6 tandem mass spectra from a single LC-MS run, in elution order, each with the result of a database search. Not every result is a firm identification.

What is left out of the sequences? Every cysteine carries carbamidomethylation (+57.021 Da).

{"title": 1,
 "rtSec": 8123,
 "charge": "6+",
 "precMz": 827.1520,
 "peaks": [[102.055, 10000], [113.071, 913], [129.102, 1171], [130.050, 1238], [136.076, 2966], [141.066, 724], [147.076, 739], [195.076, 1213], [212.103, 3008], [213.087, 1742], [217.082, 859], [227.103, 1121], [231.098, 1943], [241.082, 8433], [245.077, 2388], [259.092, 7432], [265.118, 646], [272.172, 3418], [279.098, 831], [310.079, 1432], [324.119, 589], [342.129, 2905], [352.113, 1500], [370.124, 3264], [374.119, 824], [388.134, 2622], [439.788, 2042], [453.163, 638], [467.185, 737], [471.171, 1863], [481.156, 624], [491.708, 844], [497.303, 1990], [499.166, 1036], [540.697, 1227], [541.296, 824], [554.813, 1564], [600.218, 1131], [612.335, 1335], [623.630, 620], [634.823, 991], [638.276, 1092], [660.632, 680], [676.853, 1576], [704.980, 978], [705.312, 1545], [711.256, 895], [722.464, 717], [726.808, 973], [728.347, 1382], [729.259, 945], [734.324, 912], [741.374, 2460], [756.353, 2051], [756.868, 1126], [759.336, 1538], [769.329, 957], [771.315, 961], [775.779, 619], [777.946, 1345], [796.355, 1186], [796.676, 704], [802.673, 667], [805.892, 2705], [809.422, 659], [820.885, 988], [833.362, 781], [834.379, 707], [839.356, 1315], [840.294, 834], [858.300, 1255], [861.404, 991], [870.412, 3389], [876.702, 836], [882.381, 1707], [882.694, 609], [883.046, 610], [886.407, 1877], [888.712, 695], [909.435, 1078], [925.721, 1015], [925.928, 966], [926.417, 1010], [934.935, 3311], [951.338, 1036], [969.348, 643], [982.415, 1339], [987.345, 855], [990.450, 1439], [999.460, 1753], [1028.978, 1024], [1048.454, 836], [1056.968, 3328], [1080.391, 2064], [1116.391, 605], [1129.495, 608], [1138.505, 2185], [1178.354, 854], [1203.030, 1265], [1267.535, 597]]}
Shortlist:
  S(ph)AAGS(ph)EKEEEPEDEEEEEEEEEYDEEEEEEDDDRPPKKPR isolated at M+2	high
Monoisotopic mass: 4954.8510 Da; Protein match: Transcription elongation factor SPT5 (SUPT5H, O00267); Location: 32-71; Measured neutral mass: 4956.868 Da (M+2 peak); Residues whose order the peaks leave open: S1-A3, G4-E10, P11-E20, P35-K38, P39-R40
Interpreted peaks:
immonium E 102.055
y2 272.172
y14 2+ 870.412
y17 2+ 1056.968
y15 2+ 934.935
int. EEE-H2O 370.124
b3-H3PO4 212.103
immonium Y 136.076
int. PED 342.129
y13 2+ 805.892
int. EEE 388.134
y12 2+ 741.374
y18 2+ 1138.505
b10-H3PO4 1080.391
y7 2+ 439.788
y8 2+ 497.303
int. EPED 471.171
y16 2+ 999.460
y11 2+ 676.853
y9 2+ 554.813
y17 3+ iso1 705.312
y18 3+ 759.336
y16-H2O 2+ 990.450
b3 310.079
y10 2+ 612.335
y19 2+ 1203.030
b10-H3PO4 2+ 540.697
int. PEDEE 600.218
b9-H3PO4 951.338
y15-NH3 2+ 926.417
y14-H2O 2+ 861.404
y17 3+ 704.980
y15-H2O 2+ 925.928
int. PEDEEE 729.259
b13-H3PO4 2+ 711.256
b10 1178.354
y17-NH3 2+ 1048.454
b15-H3PO4 2+ 840.294
int. EDE 374.119
b2-H3PO4 141.066
y6 722.464
b17-H3PO4 2+ 969.348
y15 3+ 623.630
b14-H3PO4 2+ 775.779
y18-H2O 2+ 1129.495
y20 2+ 1267.535
int. PED-H2O 324.119

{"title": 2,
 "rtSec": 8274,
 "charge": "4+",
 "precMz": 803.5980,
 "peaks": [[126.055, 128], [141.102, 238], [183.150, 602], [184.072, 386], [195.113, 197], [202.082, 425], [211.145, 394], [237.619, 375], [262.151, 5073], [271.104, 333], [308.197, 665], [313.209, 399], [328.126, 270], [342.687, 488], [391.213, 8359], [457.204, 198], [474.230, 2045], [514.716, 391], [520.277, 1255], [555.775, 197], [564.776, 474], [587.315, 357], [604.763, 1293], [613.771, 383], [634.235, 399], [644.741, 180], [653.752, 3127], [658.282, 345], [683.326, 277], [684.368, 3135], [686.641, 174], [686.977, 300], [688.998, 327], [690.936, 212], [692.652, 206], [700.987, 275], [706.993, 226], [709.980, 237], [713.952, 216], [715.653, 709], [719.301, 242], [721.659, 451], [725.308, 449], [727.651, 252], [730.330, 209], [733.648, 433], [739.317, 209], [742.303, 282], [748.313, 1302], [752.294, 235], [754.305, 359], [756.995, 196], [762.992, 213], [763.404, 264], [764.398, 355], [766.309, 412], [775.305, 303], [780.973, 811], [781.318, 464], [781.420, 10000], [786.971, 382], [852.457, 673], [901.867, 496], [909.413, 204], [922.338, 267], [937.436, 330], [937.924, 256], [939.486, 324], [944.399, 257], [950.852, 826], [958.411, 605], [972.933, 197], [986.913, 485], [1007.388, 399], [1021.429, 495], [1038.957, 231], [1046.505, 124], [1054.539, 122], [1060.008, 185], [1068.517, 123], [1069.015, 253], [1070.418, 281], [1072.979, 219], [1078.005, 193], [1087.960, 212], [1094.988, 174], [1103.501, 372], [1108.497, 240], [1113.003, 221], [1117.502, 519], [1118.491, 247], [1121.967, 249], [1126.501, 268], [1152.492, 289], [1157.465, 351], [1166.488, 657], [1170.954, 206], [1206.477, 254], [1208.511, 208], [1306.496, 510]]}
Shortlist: not identified
Measured neutral mass: 3210.363 Da

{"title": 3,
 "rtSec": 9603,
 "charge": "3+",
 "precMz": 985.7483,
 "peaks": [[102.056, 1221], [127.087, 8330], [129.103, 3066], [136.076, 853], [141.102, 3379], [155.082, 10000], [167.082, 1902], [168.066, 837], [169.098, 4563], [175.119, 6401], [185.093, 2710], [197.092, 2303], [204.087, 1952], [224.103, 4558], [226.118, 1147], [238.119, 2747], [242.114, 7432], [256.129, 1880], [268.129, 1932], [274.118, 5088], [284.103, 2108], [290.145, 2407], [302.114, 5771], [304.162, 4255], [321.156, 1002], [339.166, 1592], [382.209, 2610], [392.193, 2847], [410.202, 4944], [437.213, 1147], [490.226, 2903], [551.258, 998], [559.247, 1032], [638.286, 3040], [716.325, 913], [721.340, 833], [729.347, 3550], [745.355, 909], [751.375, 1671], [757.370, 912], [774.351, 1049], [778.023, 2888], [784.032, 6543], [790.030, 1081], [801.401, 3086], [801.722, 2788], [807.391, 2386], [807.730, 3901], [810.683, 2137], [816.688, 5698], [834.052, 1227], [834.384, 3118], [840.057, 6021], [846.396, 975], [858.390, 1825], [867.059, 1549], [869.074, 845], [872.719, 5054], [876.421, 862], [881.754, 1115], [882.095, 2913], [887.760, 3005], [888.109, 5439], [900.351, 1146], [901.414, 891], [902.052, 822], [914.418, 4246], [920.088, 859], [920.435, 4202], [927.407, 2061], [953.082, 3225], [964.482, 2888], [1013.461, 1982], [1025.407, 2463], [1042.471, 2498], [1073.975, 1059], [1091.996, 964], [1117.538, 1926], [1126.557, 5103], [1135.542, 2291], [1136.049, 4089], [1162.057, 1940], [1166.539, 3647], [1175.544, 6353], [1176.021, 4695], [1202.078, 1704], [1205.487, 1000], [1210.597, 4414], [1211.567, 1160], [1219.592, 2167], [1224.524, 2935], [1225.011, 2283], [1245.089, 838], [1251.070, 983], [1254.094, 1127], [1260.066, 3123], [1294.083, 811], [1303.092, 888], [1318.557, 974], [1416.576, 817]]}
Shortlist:
  GPSPAPASS(ph)PKREVLYDS(ph)EGLS(ph)GEER	fairly high
  GPSPAPAS(ph)SPKREVLYDS(ph)EGLS(ph)GEER	very low
Monoisotopic mass: 2954.2137 Da; Protein match: Splicing factor, arginine/serine-rich 19 (SCAF1, Q9H7N4); Location: 717-742; Measured neutral mass: 2954.223 Da; Residues whose order the peaks leave open: G1-P2, P6-V14, L15-S22, G23-E24
Interpreted peaks (top candidate):
b2 155.082
a2 127.087
b3 242.114
y1 175.119
b5 410.202
b3-H2O 224.103
y2 304.162
y7-H3PO4 729.347
prec-H3PO4 3+ 953.082
y4 490.226
b5-H2O 392.193
int. SPA-H2O 238.119
a5 382.209
y17-H3PO4 2+ 1013.461
int. SPA 256.129
y8-H3PO4 858.390
b4 339.166
immonium E 102.056
y5-H3PO4 559.247
b4-H2O 321.156
immonium Y 136.076
b14 2+ 721.340
y12-H3PO4 1416.576

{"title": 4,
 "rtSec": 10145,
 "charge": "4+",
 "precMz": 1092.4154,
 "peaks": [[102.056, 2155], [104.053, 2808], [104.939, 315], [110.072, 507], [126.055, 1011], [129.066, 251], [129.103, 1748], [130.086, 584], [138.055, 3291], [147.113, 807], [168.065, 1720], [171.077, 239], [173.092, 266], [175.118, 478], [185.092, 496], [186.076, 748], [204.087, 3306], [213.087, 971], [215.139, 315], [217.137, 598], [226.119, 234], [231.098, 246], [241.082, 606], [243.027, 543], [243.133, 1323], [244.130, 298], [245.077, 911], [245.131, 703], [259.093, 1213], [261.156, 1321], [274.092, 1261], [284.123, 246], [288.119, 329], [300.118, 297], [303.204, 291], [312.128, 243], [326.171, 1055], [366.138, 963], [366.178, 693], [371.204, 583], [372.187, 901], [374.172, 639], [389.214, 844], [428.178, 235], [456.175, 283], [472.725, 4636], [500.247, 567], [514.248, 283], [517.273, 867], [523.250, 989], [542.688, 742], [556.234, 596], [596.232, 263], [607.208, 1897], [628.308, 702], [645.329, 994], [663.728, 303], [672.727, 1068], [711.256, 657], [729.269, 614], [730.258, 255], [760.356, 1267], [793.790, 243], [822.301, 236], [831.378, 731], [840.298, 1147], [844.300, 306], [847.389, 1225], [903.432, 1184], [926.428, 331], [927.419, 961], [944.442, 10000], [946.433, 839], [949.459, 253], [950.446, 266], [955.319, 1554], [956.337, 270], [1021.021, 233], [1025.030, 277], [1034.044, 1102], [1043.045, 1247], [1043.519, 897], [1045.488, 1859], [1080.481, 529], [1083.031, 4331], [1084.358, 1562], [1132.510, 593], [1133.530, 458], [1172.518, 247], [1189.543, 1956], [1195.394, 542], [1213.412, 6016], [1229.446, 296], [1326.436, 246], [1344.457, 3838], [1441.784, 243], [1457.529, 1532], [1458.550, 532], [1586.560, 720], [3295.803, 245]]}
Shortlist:
  DLHDDDEDEEMLETADGES(ph)M(ox)NTEESNQGSTPSDQQQNK isolated at M+2	very low
  DLHDDDEDEEMLETADGESM(ox)NTEES(ph)NQGSTPSDQQQNK isolated at M+2	very low
  DLHDDDEDEEMLETADGESM(ox)NT(ph)EESNQGSTPSDQQQNK isolated at M+2	very low
  DLHDDDEDEEMLET(ph)ADGESM(ox)NTEESNQGSTPSDQQQNK isolated at M+2	very low
Measured neutral mass: 4365.632 Da (M+2 peak)
Interpreted peaks (top candidate):
y8 944.442
b10 1213.412
y8 2+ 472.725
b11 1344.457
immonium M 104.053
immonium E 102.056
y11 1189.543
b10 2+ 607.208
y9 1045.488
y1-H2O 129.103
b9 1084.358
b8 955.319
b12 1457.529
int. LE 243.133
y2 261.156
y6 760.356
y7 847.389
int. EE 259.093
b7 840.298
b11 2+ 672.727
y5 645.329
y9 2+ 523.250
int. ET-H2O 213.087
y8-NH3 927.419
int. DE 245.077
y3-NH3 372.187
y4 517.273
y3 389.214
y1 147.113
b9 2+ 542.688
b13 1586.560
int. ML 245.131
y5-NH3 628.308
b3 366.178
b6 711.256
int. EML 374.172
b12 2+ 729.269
int. EE-H2O 241.082
int. ML-CO 217.137
int. PSDQQ 556.234
y10 1132.510
y1-NH3 130.086
y3-H2O 371.204
y4-NH3 500.247
b10-H2O 1195.394
immonium H 110.072
int. PS 185.092
y8-H2O 926.428
int. TAD 288.119
int. LE-CO 215.139
b11-H2O 2+ 663.728
y2-NH3 244.130
int. PSD 300.118
y9-H2O 2+ 514.248
int. TA 173.092
b5 596.232
y11-NH3 1172.518
int. ET 231.098
b11-H2O 1326.436
b13 2+ 793.790
int. PSDQ 428.178

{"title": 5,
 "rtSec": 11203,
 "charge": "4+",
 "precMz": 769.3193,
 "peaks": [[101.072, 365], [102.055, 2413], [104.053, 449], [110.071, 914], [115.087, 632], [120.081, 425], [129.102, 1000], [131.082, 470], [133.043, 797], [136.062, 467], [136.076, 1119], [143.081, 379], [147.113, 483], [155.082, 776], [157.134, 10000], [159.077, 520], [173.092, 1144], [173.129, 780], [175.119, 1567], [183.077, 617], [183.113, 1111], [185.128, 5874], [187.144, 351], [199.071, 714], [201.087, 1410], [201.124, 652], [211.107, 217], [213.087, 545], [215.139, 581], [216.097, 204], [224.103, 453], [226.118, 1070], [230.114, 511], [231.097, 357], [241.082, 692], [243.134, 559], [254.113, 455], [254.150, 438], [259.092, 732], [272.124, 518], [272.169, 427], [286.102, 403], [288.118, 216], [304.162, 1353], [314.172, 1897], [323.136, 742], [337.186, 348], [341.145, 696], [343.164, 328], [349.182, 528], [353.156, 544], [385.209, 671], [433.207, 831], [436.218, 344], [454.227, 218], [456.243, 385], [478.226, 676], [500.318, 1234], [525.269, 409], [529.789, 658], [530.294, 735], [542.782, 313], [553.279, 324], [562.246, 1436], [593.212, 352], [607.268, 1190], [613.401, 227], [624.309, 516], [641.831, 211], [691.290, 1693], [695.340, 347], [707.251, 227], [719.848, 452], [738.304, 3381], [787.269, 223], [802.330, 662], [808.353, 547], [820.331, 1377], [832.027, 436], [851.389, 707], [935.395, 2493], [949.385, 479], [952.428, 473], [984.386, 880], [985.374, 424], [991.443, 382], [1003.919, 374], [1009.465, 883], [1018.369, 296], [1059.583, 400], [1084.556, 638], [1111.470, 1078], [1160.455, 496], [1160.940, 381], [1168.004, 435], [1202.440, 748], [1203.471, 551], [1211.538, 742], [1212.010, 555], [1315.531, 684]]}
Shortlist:
  ALEAASLSQHPPSLCIS(ph)DS(ph)EEEEEER isolated at M+1	medium
  ALEAASLSQHPPS(ph)LCIS(ph)DSEEEEEER isolated at M+1	very low
  ALEAASLSQHPPS(ph)LCISDS(ph)EEEEEER isolated at M+1	very low
Protein match: Ribosomal RNA-processing protein 8 (RRP8, O43159); Location: 46-71; Measured neutral mass: 3073.248 Da (M+1 peak)
Interpreted peaks (top candidate):
a2 157.134
b2 185.128
immonium E 102.055
b3 314.172
y5 691.290
y1 175.119
y4 562.246
y6 820.331
y2 304.162
immonium H 110.071
y16-H3PO4 2+ 984.386
y3 433.207
immonium C(cam) 133.043
b4 385.209
y6-H2O 802.330
int. SQH 353.156
int. EAA 272.124
int. AAS 230.114
y19-H3PO4 2+ 1160.455
y7 949.385
int. EAA-H2O 254.113
b6-H2O 525.269
b5 456.243
immonium Q 101.072
b11 2+ 553.279
y11-H3PO4 2+ 707.251
y12-H3PO4 2+ 787.269

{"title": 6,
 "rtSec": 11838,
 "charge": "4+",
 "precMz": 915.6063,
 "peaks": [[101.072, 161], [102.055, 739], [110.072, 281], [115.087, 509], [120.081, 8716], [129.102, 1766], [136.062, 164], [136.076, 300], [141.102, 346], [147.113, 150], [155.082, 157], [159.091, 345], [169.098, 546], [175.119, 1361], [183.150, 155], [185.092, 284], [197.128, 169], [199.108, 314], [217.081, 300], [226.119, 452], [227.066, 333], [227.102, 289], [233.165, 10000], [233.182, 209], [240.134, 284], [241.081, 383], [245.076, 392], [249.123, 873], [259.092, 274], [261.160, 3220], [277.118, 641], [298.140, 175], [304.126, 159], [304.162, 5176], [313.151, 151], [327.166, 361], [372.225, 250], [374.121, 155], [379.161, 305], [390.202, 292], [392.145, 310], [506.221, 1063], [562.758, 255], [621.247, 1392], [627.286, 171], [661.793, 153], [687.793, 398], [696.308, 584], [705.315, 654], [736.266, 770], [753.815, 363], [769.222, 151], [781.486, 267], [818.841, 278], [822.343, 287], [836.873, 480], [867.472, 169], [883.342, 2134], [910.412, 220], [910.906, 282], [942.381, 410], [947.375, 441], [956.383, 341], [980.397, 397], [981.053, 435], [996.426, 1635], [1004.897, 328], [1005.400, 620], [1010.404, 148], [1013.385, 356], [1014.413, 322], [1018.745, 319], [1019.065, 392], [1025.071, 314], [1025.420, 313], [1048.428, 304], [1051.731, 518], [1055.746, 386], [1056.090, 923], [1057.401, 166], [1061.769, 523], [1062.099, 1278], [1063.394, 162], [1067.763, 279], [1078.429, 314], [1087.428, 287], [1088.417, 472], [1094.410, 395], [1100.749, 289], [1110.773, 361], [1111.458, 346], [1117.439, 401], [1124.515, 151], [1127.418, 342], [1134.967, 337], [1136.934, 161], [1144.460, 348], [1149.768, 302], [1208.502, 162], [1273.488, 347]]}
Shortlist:
  LFEDDDS(ph)NEKLFDEEEDSS(ph)EKLFDDSDER isolated at M+2	medium
  LFEDDDS(ph)NEKLFDEEEDS(ph)SEKLFDDSDER isolated at M+2	very low
Protein match: 17S U2 SnRNP complex component HTATSF1 (HTATSF1, O43719); Location: 696-724; Measured neutral mass: 3658.396 Da (M+2 peak)
Interpreted peaks (top candidate):
a2 233.165
immonium F 120.081
y2 304.162
b2 261.160
y7 883.342
y8 996.426
y5 621.247
y1 175.119
y4 506.221
int. FE-CO 249.123
immonium E 102.055
y12-H3PO4 2+ 705.315
int. FE 277.118
y25 3+ 1051.731
int. ED 245.076
int. EE-H2O 241.081
y24 3+ 1013.385
y18-H2O 2+ 1127.418
y16-H3PO4 2+ 956.383
int. ED-H2O 227.066
int. FED 392.145
int. ED-CO 217.081
b3 390.202
y18-H3PO4 2+ 1087.428
int. EE 259.092
y10 2+ 627.286
int. DEE 374.121
y11-H3PO4 2+ 661.793
y9 1124.515

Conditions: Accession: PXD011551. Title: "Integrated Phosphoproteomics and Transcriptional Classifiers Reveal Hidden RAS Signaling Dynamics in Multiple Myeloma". The sample comes from Homo sapiens. Cells lysed in guanidine HCl, trypsin digested, desalted on C18, phosphopeptides enriched by Fe3+-IMAC; nanoLC 3.5 h gradient on C18, Q Exactive Plus, data-dependent HCD, label-free. Sample details: health: multiple myeloma; strain: AMO-1; extract: phosphopeptide enrichment (Fe3+-IMAC). Proteins were proteolysed with trypsin. Fragmentation was carried out by HCD, with Q Exactive Plus as the instrument.